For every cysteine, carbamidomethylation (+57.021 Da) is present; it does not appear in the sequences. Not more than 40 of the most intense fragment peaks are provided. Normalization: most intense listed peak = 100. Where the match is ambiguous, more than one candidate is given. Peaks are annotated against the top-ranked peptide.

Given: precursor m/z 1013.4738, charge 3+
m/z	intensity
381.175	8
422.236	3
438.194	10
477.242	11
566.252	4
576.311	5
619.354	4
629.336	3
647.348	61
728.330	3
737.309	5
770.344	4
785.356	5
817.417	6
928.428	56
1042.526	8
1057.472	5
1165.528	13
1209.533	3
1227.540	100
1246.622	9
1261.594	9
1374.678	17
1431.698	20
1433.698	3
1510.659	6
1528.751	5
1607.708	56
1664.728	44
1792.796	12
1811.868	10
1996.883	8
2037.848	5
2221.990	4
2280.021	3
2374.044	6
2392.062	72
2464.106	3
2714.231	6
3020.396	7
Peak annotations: 381.175 is internal PPGE; 422.236 is b5; 477.242 is internal PGPPGA; 576.311 is b7; 619.354 is a8; 629.336 is b8-H2O; 647.348 is b8; 817.417 is b10; 928.428 is y10; 1042.526 is b12; 1057.472 is y11; 1209.533 is y13-H2O; 1227.540 is y13; 1246.622 is b14; 1374.678 is b15; 1431.698 is b16; 1510.659 is y16; 1528.751 is b17; 1607.708 is y17; 1664.728 is y18; 1792.796 is y19; 1811.868 is b20; 1996.883 is y21; 2221.990 is y23; 2374.044 is y25-H2O; 2392.062 is y25; 2464.106 is b28-H2O; 2714.231 is y29
Possible identities: {"GLPGPPGAP(+15.99)GPQGFQGPPGEP(+15.99)GEP(+15.99)GGSGPMGPR": "30%"}

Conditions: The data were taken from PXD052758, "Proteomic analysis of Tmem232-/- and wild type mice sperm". Sample organism: Mus musculus. Sample conditions: material: sperm from caudal epididymis; time: 8 weeks old; multiplexed genotypes: Tmem232 knockout and wild type. Digest: trypsin. For these measurements the instrument was timsTOF Pro. Charge deconvolution was applied to those fragments whose charge was readable.